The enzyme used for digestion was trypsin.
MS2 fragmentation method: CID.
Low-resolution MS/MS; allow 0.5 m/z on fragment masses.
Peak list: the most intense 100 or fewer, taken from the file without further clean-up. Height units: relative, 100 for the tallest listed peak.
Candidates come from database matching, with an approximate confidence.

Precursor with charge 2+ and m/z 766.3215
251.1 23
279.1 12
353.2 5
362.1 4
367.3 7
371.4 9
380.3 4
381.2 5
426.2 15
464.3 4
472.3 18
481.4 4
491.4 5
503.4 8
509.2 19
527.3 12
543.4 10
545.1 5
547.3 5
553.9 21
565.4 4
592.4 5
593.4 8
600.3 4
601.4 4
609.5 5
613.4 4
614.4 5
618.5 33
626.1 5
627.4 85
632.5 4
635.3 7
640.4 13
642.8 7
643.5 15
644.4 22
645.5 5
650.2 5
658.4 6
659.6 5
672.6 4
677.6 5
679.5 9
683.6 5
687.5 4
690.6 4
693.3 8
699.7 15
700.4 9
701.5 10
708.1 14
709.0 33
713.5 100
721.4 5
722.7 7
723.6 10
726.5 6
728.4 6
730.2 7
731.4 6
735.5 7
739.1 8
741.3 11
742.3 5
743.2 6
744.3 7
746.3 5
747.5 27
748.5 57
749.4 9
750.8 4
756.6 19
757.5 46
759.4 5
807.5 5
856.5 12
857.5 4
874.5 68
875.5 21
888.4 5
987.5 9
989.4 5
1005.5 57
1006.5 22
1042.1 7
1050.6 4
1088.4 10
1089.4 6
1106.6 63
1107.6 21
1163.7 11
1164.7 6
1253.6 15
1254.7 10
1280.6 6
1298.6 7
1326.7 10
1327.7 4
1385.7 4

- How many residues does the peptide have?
  A total of 13 residues.

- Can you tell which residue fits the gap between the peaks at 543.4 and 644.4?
  Spacing 101.0 -> threonine (T), residue mass 101.0.

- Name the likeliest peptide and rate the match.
  #1 DYFTMDDTATHSK (confidence 0.99)

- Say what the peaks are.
  627.4: y11++
874.5: y8
1106.6: y10
1005.5: y9
757.5: prec-H2O++
618.5: y11-H2O++
709.0: y12++
251.1: a2
1006.5: y9 isotope
644.4: y6
875.5: y8 isotope
553.9: y10++
1107.6: y10 isotope
509.2: b4-H2O
472.3: y4
1253.6: y11
426.2: b3
640.4: b5-H2O
527.3: b4
279.1: b2
856.5: y8-H2O
741.3: y7-H2O
543.4: y5
1254.7: y11 isotope
371.4: y3
987.5: y9-H2O
503.4: y9++
1298.6: b11
1280.6: b11-H2O
658.4: b5
989.4: b8
645.5: y6 isotope
759.4: y7
353.2: y3-H2O
888.4: b7
380.3: y7++
1385.7: b12